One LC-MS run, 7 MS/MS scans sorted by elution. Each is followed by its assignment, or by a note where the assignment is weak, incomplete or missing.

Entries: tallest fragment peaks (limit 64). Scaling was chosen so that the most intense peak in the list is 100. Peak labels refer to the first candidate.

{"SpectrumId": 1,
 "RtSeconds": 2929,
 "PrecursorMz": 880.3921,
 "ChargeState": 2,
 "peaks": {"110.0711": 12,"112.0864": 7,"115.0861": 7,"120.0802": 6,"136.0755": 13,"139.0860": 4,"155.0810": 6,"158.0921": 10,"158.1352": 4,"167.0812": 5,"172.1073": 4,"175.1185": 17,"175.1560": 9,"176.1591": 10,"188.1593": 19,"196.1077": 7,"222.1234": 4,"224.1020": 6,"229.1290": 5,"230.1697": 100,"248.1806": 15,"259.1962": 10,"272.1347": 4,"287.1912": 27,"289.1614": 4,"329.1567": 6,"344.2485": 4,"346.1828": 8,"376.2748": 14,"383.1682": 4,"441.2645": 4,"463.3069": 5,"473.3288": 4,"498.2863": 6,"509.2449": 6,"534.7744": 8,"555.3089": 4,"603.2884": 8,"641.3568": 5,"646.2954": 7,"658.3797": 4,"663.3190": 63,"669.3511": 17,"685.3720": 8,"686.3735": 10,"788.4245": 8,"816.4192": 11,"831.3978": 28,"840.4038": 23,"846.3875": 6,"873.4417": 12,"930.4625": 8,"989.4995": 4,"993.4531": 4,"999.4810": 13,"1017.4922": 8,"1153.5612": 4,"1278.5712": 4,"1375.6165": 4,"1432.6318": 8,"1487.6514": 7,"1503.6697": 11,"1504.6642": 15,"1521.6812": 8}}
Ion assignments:
175.12 y1
289.16 y3
346.18 y4
509.24 y5
663.32 y7
287.19 b1
441.26 b3
498.29 b4
555.31 b5
669.35 b6
816.42 b7
873.44 b8
930.46 b9
158.09 y1-NH3
272.13 y3-NH3
329.16 y4-NH3
646.30 y7-NH3
846.39 y10-H3PO4
993.45 y11-H3PO4
1375.62 y16-H3PO4
999.48 b10-H3PO4
1153.56 b12-H3PO4
259.20 a1
641.36 a6
788.42 a7
831.40 p-H3PO4^2
155.08 PG internal
383.17 PGGGN internal
112.09 imm(R-NH3)
120.08 imm(F)
136.08 imm(Y)
230.17 cleaved tag
What it could be:
1. (tmt)-GPGGGNFGGS(ph)PGYGGGR	0.99
Observed mass: 1758.770 Da
Specificity: one end was not made by the enzyme

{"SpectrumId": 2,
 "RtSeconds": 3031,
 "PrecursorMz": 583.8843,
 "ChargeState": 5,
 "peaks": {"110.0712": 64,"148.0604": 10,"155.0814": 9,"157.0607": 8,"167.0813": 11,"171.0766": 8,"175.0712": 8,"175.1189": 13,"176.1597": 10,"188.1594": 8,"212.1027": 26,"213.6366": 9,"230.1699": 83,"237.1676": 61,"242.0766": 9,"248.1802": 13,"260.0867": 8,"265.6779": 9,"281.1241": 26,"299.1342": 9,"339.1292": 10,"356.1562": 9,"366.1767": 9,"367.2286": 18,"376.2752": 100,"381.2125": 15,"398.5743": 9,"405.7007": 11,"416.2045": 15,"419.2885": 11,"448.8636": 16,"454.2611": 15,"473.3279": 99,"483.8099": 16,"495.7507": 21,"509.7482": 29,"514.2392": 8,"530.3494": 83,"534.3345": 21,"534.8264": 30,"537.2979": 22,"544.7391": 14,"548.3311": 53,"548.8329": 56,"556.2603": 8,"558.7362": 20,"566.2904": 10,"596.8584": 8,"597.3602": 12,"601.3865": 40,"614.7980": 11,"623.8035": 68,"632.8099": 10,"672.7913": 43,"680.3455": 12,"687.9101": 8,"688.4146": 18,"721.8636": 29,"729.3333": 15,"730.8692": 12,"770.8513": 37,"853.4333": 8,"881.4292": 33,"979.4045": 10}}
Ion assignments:
376.28 y1
473.33 y2
237.17 y2^2
530.35 y3
265.68 y3^2
601.39 y4
688.41 y5
454.26 b2
979.40 b7
558.74 b8^2
672.79 b10^2
448.86 b10^3
729.33 b11^2
537.30 b3-H3PO4
405.70 b6-H3PO4^2
881.43 b7-H3PO4
509.75 b8-H3PO4^2
566.29 b9-H3PO4^2
623.80 b10-H3PO4^2
680.35 b11-H3PO4^2
730.87 b12-H3PO4^2
770.85 b12-H2O^2
155.08 GP internal
212.10 PN internal
281.12 PNS-H2O internal
299.13 PNS internal
356.16 PNSG internal
366.18 HLD internal
110.07 imm(H)
230.17 cleaved tag
What it could be:
1. (tmt)-SHT(ph)SEGAHLDITPNSGAAGNSAGPK(tmt) picked at isotope +1	0.30
2. (tmt)-SHTS(ph)EGAHLDITPNSGAAGNSAGPK(tmt) picked at isotope +1	0.25
3. (tmt)-SHT(ph)SEGAHLDITPN(deam)SGAAGNSAGPK(tmt)	0.25
4. (tmt)-SHT(ph)SEGAHLDITPNSGAAGN(deam)SAGPK(tmt)	0.15
Observed mass: 2914.385 Da (M+1 peak)

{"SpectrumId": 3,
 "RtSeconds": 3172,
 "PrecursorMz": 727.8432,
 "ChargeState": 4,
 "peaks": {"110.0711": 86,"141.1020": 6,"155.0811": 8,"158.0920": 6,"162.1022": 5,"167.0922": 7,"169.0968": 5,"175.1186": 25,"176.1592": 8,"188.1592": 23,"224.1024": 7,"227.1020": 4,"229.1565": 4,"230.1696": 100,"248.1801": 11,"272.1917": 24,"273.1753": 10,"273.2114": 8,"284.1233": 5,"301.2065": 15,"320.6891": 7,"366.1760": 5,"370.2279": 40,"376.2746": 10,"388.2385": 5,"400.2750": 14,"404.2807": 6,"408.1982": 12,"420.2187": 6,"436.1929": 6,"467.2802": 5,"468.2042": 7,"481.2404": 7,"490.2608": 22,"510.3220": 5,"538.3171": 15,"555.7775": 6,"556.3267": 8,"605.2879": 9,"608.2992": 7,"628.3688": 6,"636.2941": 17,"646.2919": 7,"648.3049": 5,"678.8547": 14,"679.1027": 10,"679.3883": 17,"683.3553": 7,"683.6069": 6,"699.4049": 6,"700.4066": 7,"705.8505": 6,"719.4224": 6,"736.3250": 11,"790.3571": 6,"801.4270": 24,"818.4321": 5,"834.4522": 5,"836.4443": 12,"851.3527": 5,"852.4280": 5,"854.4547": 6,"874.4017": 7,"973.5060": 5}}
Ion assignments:
175.12 y1
801.43 y7
301.21 b1
229.16 b2^2
158.09 y1-NH3
699.40 y10-H2O^2
320.69 b4-H3PO4^2
273.21 a1
230.17 cleaved tag
What it could be:
1. (tmt)-ARNS(ph)GTQS(ph)DGEEK(tmt)QPGLVMER picked at isotope +1	0.35
2. (tmt)-ARNS(ph)GT(ph)QSDGEEK(tmt)QPGLVMER picked at isotope +1	0.25
3. something unlisted	0.40
Observed mass: 2907.344 Da (M+1 peak)

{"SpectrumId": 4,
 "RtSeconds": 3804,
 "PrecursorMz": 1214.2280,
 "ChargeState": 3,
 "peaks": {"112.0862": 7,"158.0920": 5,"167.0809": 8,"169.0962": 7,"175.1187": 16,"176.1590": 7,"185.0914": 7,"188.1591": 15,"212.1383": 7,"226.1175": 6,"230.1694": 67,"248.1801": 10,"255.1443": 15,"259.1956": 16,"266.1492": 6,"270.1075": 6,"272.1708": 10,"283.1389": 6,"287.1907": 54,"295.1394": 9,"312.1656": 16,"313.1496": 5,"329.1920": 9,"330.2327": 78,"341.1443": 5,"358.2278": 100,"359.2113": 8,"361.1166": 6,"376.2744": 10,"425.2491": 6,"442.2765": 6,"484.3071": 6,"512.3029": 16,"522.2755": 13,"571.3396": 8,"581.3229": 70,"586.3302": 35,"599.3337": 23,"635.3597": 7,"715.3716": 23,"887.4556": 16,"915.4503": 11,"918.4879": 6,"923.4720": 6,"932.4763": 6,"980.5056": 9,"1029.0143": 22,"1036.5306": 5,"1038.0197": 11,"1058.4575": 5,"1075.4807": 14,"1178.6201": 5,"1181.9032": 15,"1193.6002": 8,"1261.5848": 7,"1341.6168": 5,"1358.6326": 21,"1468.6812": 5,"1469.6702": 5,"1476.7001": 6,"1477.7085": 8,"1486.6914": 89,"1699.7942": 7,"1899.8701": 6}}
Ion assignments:
175.12 y1
272.17 y2
329.19 y3
442.28 y4
586.33 y6
715.37 y7
915.45 y9
1075.48 y10
1261.58 y12
1358.63 y13
1486.69 y15
287.19 b1
358.23 b2
512.30 b4
599.33 b5
158.09 y1-NH3
255.14 y2-NH3
312.17 y3-NH3
425.25 y4-NH3
1058.46 y10-NH3
1341.62 y13-NH3
1468.68 y15-H2O
1469.67 y15-NH3
581.32 b5-H2O
1036.53 b9-H3PO4
887.46 b17-H3PO4^2
1029.01 b20-H3PO4^2
259.20 a1
330.23 a2
484.31 a4
571.34 a5
167.08 SP-H2O internal
169.10 AP internal
185.09 SP internal
226.12 APG internal
270.11 PN(deam)G internal
283.14 PAGG internal
313.15 APGS internal
341.14 APN(deam)G internal
361.12 C(cam)AE internal
112.09 imm(R-NH3)
230.17 cleaved tag
What it could be:
1. (tmt)-GAPGSPT(ph)QERPAGGLGEAPN(deam)GAPSVC(cam)AEEGSLGPR	0.90
Observed mass: 3639.662 Da

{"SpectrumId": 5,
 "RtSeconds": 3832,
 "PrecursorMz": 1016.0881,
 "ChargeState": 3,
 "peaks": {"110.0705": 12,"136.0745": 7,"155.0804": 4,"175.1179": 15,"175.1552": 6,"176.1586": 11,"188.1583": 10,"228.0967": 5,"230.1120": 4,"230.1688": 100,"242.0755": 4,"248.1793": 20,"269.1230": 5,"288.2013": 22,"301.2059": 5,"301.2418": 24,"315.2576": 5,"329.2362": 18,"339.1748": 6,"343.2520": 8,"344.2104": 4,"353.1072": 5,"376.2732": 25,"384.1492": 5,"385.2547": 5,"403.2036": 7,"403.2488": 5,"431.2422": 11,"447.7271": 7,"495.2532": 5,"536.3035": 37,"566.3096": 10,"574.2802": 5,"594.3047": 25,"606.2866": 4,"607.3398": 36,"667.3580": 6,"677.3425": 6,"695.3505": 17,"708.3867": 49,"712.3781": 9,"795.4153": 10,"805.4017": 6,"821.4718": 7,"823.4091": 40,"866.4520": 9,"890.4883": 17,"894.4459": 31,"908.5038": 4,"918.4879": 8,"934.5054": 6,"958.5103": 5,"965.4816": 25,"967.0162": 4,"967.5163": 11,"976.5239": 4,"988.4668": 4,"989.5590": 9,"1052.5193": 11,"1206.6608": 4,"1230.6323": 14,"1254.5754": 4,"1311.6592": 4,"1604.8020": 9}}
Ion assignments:
376.27 y1
536.30 y2
607.34 y3
708.39 y4
821.47 y5
988.47 y6
344.21 b2
431.24 b3
594.30 b4
695.35 b5
823.41 b6
894.45 b7
965.48 b8
1052.52 b9
1254.58 b11
890.49 y6-H3PO4
989.56 y7-H3PO4
677.34 b5-H2O
805.40 b6-H2O
403.25 a3
566.31 a4
667.36 a5
795.42 a6
866.45 a7
230.11 TQ internal
136.07 imm(Y)
230.17 cleaved tag
What it could be:
1. (tmt)-GGSYTQAASSDS(ph)AQGS(ph)DVS(ph)LTAC(cam)K(tmt)	0.75
2. (tmt)-GGSYTQAASS(ph)DSAQGS(ph)DVS(ph)LTAC(cam)K(tmt)	0.05
3. (tmt)-GGSYTQAASS(ph)DS(ph)AQGSDVS(ph)LTAC(cam)K(tmt)	0.05
Observed mass: 3045.242 Da

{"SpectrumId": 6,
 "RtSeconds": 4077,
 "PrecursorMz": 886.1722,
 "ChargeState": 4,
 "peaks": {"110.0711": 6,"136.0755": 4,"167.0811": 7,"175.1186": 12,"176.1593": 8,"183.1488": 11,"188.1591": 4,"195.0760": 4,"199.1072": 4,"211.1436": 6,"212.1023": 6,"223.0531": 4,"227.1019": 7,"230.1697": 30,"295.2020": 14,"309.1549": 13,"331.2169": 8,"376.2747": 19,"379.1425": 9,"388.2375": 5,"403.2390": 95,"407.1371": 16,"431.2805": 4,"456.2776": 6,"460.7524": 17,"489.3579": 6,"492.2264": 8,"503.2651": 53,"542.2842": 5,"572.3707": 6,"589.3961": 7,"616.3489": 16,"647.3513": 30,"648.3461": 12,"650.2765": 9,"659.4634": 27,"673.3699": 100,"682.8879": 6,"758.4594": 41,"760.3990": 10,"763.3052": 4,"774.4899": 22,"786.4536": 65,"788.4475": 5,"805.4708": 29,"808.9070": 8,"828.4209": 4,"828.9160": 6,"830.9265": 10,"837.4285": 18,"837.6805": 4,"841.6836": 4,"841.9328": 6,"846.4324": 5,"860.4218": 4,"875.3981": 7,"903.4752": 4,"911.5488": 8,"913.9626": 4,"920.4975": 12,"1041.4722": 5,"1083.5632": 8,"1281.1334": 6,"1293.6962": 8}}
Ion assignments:
175.12 y1
589.40 y3
295.20 y3^2
805.47 y5
403.24 y5^2
920.50 y6
460.75 y6^2
331.22 b1
388.24 b2
503.27 b3
616.35 b4
673.37 b5
786.45 b6
572.37 y3-NH3
788.45 y5-NH3
903.48 y6-NH3
830.93 b14-H3PO4^2
758.46 a6
183.15 IP-CO internal
199.11 PE-CO internal
211.14 IP internal
212.10 PN internal
227.10 PE internal
309.15 PPN internal
650.28 PPNPED internal
136.08 imm(Y)
230.17 cleaved tag
What it could be:
1. (tmt)-TGDLGIPPNPEDRS(ph)PSPEPIY(ph)N(deam)SEGK(tmt)R	0.90
Observed mass: 3540.660 Da

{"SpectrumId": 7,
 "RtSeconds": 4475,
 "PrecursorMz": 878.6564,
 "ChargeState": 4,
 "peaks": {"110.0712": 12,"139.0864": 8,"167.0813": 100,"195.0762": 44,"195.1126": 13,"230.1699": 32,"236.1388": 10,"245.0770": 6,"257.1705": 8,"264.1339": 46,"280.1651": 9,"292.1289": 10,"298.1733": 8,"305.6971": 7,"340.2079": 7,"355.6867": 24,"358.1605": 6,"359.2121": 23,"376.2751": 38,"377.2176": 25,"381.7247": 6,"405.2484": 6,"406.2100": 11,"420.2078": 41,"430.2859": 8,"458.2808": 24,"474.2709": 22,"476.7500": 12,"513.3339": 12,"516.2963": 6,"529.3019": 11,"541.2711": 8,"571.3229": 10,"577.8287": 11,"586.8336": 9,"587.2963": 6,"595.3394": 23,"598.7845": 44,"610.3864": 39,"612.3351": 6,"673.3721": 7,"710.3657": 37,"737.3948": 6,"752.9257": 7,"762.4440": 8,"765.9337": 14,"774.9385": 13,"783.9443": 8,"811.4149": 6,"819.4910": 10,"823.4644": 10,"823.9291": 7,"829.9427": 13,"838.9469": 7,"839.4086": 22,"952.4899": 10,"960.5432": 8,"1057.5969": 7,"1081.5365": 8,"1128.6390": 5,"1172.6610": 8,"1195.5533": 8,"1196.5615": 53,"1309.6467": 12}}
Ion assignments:
376.28 y1
513.33 y2
257.17 y2^2
610.39 y3
305.70 y3^2
587.30 y8^2
359.21 b1
458.28 b2
595.34 b3
298.17 b3^2
710.37 b4
355.69 b4^2
839.41 b5
420.21 b5^2
952.49 b6
476.75 b6^2
1081.54 b7
541.27 b7^2
1196.56 b8
598.78 b8^2
1309.65 b9
340.21 y4-H3PO4^2
1172.66 y9-H3PO4
586.83 y9-H3PO4^2
823.93 y13-H3PO4^2
430.29 a2
811.41 a5
195.11 PP internal
245.08 DE internal
358.16 DEL internal
405.25 PPPL internal
110.07 imm(H)
230.17 cleaved tag
What it could be:
1. (tmt)-EVHDELEDLPS(ph)PPPPLS(ph)PPPTTS(ph)PHK(tmt)	0.90
Observed mass: 3510.596 Da

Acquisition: Sample source (organism): Homo sapiens. Cells treated with JPH203 for 1 day; proteins digested, TMT-labelled, phosphopeptides enriched by immobilized metal affinity chromatography (IMAC) or whole proteome analysed; fractionated; LC-MS/MS on Q Exactive with MS2-based TMT quantitation. Sample conditions: strain: KKU-213; material: biliary tract cancer cells; extract: IMAC phosphopeptide enrichment. Enzyme used for proteolysis: trypsin. Measured on Q Exactive.